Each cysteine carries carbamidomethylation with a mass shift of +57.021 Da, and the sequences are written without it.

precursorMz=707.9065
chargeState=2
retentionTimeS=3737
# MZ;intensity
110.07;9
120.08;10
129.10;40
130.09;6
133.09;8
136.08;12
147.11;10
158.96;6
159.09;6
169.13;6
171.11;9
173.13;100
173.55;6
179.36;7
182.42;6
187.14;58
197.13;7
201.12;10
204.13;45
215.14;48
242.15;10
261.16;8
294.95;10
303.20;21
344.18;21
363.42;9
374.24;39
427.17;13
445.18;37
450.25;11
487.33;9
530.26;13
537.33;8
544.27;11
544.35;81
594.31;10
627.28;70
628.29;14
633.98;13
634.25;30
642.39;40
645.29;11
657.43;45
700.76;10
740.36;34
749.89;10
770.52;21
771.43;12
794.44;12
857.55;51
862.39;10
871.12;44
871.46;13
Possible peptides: {"(+42.01)-IECISLIGLAVGK": "99%"}
Modified residues: acetylation on the N-terminus
Monoisotopic mass: 1413.7901 Da
Intensity explained: 58%
Protein match: Importin-5 (IPO5, O00410)
Protein positions: 558-570
Species: Homo sapiens
Observed mass: 1413.798 Da
Stretches of unproven order: I1-C3
Annotation: {"internal-IS-CO": 173.13, "y6+": 544.35, "b5-H2O+": 627.28, "y9+": 857.55, "y7+": 657.43, "y2+": 204.13, "y1-H2O+": 129.10, "y4+": 374.24, "b3+": 445.18, "b6-H2O+": 740.36, "y8+": 770.52, "y3+": 303.20, "b3-H2O+": 427.17, "b7+": 871.46, "b5+": 645.29, "y1+": 147.11, "internal-IS": 201.12, "internal-GLA": 242.15, "y5+": 487.33, "internal-IG": 171.11, "y1-NH3+": 130.09}

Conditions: Derived from Homo sapiens. The data were collected using HCD fragmentation.